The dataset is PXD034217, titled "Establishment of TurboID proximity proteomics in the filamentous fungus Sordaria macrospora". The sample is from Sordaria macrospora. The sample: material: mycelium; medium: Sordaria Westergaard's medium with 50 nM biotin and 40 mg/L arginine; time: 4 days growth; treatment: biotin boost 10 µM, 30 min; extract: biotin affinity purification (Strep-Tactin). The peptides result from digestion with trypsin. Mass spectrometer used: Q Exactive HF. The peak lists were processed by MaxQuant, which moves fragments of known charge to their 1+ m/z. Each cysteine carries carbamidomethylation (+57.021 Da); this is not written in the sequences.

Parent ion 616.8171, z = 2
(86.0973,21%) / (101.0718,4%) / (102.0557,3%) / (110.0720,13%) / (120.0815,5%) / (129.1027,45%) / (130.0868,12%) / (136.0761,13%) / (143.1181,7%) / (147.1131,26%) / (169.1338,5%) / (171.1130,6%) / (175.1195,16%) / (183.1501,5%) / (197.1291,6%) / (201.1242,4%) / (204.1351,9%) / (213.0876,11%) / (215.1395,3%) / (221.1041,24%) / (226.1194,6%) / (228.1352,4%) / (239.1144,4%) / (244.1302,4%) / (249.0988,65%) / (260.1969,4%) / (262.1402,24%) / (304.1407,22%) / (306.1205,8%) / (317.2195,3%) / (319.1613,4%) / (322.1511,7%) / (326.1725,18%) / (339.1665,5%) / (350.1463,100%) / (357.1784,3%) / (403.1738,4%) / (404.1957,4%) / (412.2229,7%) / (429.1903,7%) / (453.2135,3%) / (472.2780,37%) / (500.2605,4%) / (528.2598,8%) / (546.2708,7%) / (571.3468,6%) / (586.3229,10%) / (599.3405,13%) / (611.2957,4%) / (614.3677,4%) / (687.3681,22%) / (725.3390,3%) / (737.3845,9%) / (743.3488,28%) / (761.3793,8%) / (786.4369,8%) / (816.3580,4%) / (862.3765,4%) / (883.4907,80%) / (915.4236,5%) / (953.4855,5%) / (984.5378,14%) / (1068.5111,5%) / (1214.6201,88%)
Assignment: [Gln->pyro-Glu]-QHTPVTNPLDK
Conf.: 99%
Modifications: cyclisation to pyroglutamate on the N-terminus
Chemical formula: C54H85N15O18
Monoisotopic mass: 1231.6197 Da
Precursor mass error: -0.0 ppm
From protein: Catalase-peroxidase (katG, A0A8S8ZXI8)
Location: 33-43
Species: Sordaria macrospora
Residues whose order the peaks leave open: Q1-H2, P8-L9
Fragment annotation: 147.11 y1; 262.14 y2; 472.28 y4; 586.32 y5; 687.37 y6; 786.44 y7; 883.49 y8; 984.54 y9; 249.10 b2; 350.15 b3; 546.27 b5; 129.10 y1-18; 130.09 y1-17; 244.13 y2-18; 429.19 b4-18; 528.26 b5-18; 743.35 b7-18; 953.49 b9-18; 1068.51 b10-18; 221.10 a2; 322.15 a3; 169.13 int PV-28; 197.13 int PV; 201.12 int VT; 239.11 int HT; 326.17 int PLD; 412.22 int PVTN; 86.10 imm. L/I; 101.07 imm. Q; 110.07 imm. H